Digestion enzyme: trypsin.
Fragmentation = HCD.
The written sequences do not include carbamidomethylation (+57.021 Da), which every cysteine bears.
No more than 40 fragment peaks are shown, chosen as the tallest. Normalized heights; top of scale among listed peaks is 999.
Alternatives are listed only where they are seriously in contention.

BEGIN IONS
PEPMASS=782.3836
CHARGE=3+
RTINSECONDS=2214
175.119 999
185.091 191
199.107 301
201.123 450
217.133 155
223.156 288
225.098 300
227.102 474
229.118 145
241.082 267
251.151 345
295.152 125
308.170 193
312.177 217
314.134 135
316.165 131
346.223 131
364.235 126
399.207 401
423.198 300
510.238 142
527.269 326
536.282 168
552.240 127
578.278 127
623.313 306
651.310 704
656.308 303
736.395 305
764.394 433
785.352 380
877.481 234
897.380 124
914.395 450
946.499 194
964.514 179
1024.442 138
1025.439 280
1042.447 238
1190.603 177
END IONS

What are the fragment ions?
175.119 y1, 312.177 y2, 399.207 y3, 527.269 y4, 656.308 y5, 785.352 y6, 914.395 y7, 1042.447 y8, 578.278 y9^2, 229.118 b2, 651.310 b6, 764.394 b7, 877.481 b8, 964.514 b9, 1190.603 b11, 295.152 y2-NH3, 510.238 y4-NH3, 897.380 y7-NH3, 1024.442 y8-H2O, 1025.439 y8-NH3, 946.499 b9-H2O, 201.123 a2, 623.313 a6, 736.395 a7, 185.091 internal-SP, 199.107 internal-PE-CO, 223.156 internal-LH-CO, 225.098 internal-SH, 227.102 internal-PE, 251.151 internal-LH, 308.170 internal-GLH, 314.134 internal-SPE, 364.235 internal-LHI, 423.198 internal-DGLH

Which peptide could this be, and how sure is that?
VEDGLHIISPELQEEEQSHR
Match probability: 99%

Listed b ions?
b2, b6, b7, b8, b9 and b11.

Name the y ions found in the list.
y1, y2, y3, y4, y5, y6, y7, y8 and y9.

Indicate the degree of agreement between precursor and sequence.
The expected m/z is 782.3838, making the error -0.2 ppm.

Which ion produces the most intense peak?
The ion y1 gives the peak at m/z 175.119; it corresponds to the last residue (R), charge 1+.